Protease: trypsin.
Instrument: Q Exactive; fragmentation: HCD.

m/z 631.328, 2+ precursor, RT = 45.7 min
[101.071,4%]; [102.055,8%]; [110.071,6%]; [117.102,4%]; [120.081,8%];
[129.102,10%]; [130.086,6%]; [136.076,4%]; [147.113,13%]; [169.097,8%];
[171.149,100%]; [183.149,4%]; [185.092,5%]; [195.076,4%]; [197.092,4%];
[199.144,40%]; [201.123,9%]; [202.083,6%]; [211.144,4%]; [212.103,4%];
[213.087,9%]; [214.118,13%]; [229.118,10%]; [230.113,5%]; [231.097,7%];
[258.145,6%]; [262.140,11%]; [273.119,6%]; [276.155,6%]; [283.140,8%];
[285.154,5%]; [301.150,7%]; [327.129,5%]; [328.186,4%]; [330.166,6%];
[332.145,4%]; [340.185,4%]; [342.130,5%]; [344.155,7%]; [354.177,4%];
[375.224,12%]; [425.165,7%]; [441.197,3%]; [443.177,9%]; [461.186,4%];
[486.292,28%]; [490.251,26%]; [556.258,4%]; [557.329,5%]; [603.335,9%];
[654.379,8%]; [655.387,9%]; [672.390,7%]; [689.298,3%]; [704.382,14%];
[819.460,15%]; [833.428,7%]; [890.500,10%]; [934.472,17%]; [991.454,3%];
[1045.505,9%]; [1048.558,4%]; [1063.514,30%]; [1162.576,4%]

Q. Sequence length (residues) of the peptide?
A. Residues: 11.

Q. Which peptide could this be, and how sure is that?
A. VVETETIDLDK
Reliability: 99%

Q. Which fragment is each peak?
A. y1 = 147.11; y2 = 262.14; y3 = 375.22; y4 = 490.25; y5 = 603.34; y6 = 704.38; y7 = 833.43; y8 = 934.47; y9 = 1063.51; y10 = 1162.58; b2 = 199.14; b3 = 328.19; y1-H2O = 129.10; y1-NH3 = 130.09; y9-H2O = 1045.51; a2 = 171.15; internal VE-CO = 201.12; internal ET-H2O = 213.09; internal VE = 229.12; internal ET = 231.10; internal VET = 330.17; internal TET = 332.15; internal ETET = 461.19; Imm-E = 102.06